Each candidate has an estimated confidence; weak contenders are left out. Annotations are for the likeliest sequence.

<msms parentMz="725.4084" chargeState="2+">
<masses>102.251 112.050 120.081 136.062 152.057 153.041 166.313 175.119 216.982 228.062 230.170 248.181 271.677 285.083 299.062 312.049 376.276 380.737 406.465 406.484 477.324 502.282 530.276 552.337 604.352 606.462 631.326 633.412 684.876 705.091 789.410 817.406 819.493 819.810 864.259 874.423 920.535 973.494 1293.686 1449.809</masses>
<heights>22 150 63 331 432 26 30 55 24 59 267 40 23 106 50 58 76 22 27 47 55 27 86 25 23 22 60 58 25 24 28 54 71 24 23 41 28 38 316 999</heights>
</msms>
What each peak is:
230.17: cleaved tag
376.28: y1
477.32: y2
502.28: a3
530.28: b3
631.33: b4
633.41: y4
789.41: a5
817.41: b5
819.49: y5
874.42: b6
920.54: y6
973.49: b7
1449.81: p
Rank 1: [TMT6plex]-GNETWGVTK[TMT6plex] (prob. 0.99)
Modified residues: a TMT 6/10/11-plex tag on the N-terminus and a TMT 6/10/11-plex tag on K9
Theoretical neutral mass: 1448.8029 Da
Error: -0.5 ppm
Bonds covered: 6 of 8
Organism: Homo sapiens
Observed mass: 1448.802 Da
Termini: one end was not made by the enzyme
Order not fixed by the main ion series: G1-E3

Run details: The biological material was derived from Homo sapiens. Sample conditions: material: esophageal biopsy; multiplexed: Barrett's esophagus, paired adjacent normal and non-Barrett's control biopsies. The peptides come from proteins digested with trypsin. The instrument used was Q Exactive HF-X. The software merged each recognised isotope cluster into one peak at charge 1.